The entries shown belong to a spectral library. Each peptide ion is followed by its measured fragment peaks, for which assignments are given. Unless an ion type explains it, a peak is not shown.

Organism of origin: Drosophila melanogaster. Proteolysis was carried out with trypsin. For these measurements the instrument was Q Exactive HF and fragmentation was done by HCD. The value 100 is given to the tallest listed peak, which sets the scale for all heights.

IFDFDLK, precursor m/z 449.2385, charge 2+
84.081   7 "imm K-NH3"
86.097   100 "imm L/I"
120.081   28 "imm F"
129.102   13 "y1-H2O"
130.087   5 "y1-NH3"
147.113   14 "y1"
201.124   2 "internal-DL-CO"
229.121   2 "internal-DL"
233.165   24 "a2"
235.109   5 "internal-FD-CO"
242.186   2 "y2-H2O"
260.197   22 "y2"
261.160   4 "b2"
263.102   11 "internal-FD"
375.223   7 "y3"
376.184   2 "b3"
378.130   14 "internal-DFD"
410.174   2 "internal-FDF"
491.213   2 "internal-DFDL"
504.278   2 "y4-H2O"
522.290   10 "y4"
525.199   8 "internal-FDFD"
637.319   20 "y5"
784.390   14 "y6"
P(correct): 0.99

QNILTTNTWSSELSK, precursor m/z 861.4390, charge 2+
129.103   4 "y1-H2O"
147.113   7 "y1"
200.139   4 "internal-NI-CO"
225.099   19 "b2-H2O"
226.082   15 "b2-NH3"
228.134   5 "internal-NI"
234.145   16 "y2"
243.109   54 "b2"
317.144   3 "internal-TTN"
328.199   5 "a3"
338.184   17 "b3-H2O"
339.166   37 "b3-NH3"
347.231   8 "y3"
356.193   44 "b3"
451.270   5 "b4-H2O"
452.251   12 "b4-NH3"
469.280   6 "b4"
476.271   6 "y4"
553.299   10 "b5-NH3"
563.305   13 "y5"
650.334   31 "y6"
836.417   23 "y7"
852.434   38 "parent-H2O++"
937.472   17 "y8"
1034.480   7 "y9-NH3"
1051.503   30 "y9"
1134.546   5 "y10-H2O"
1152.553   56 "y10"
1235.588   9 "y11-H2O"
1253.602   100 "y11"
1348.677   7 "y12-H2O"
1349.671   9 "y12-NH3"
1357.643   8 "b12-H2O"
1366.688   75 "y12"
1479.772   18 "y13"
P(correct): 0.99

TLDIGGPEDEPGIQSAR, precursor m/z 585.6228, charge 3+
175.119   14 "y1"
187.144   29 "a2"
215.139   21 "b2"
330.166   22 "b3"
333.190   10 "y3"
364.706   34 "y7++"
461.246   31 "y4"
557.297   8 "b6"
574.329   16 "y5"
631.353   34 "y6"
728.406   100 "y7"
857.452   10 "y8"
972.480   11 "y9"
P(correct): 0.99

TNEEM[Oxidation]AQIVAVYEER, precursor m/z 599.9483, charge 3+
136.076   18 "imm Y"
175.119   16 "y1"
185.165   16 "internal-IV-CO"
213.160   14 "internal-IV"
216.097   6 "b2"
304.162   16 "y2"
433.208   9 "y3"
596.265   41 "y4"
621.219   20 "b5"
695.335   48 "y5"
766.370   100 "y6"
803.287   11 "b7-NH3"
820.322   26 "b7"
865.437   49 "y7"
916.375   10 "b8-NH3"
933.400   21 "b8"
978.529   17 "y8"
P(correct): 0.99